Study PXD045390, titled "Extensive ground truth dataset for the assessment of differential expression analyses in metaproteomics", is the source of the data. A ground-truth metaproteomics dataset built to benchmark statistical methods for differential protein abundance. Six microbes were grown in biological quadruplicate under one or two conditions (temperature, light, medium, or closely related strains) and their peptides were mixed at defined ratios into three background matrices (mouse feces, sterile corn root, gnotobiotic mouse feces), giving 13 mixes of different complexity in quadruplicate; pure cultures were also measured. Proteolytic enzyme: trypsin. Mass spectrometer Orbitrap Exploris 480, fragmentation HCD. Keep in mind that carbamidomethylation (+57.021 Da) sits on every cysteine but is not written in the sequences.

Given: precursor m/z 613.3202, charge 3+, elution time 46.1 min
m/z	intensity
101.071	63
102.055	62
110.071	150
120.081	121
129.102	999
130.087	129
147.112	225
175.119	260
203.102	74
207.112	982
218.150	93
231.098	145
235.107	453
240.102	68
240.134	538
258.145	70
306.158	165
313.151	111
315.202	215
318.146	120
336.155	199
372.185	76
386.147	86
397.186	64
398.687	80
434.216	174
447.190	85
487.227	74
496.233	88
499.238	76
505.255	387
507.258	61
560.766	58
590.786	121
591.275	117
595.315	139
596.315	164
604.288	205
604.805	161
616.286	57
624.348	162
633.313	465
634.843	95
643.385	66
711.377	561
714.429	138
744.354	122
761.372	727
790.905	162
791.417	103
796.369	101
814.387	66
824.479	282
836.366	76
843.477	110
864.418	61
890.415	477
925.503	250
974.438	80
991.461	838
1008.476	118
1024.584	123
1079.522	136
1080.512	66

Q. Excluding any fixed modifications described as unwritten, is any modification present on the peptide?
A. Yes. Mods: oxidation on M7.

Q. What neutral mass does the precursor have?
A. Result 1836.939 Da; calc: (m/z − 1.00728) × 3.

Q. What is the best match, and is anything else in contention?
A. EKPNTPM[Oxidation]VTLSTAHPAK
Match probability: 99%

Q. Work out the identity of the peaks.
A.
129.102: y1-H2O
711.377: y7
240.134: b2-H2O
824.479: y8
925.503: y9
147.112: y1
315.202: y3
624.348: y6
790.905: y15^2
110.071: imm. H
130.087: y1-NH3
1024.584: y10
313.151: int(PNT)
796.369: b7-H2O
634.843: y12^2
218.150: y2
398.687: b7-H2O^2
499.238: b9-NH3^2
258.145: b2
814.387: b7
397.186: int(STAH)
102.055: a1
Probably co-isolated: SFTEQQAQMR/2 at m/z 613.28, with y1 175.119, b2 235.107, y2 306.158, b3 336.155, y3 434.216, y4 505.255, y5 633.313, y6 761.372, y7 890.415, y8 991.461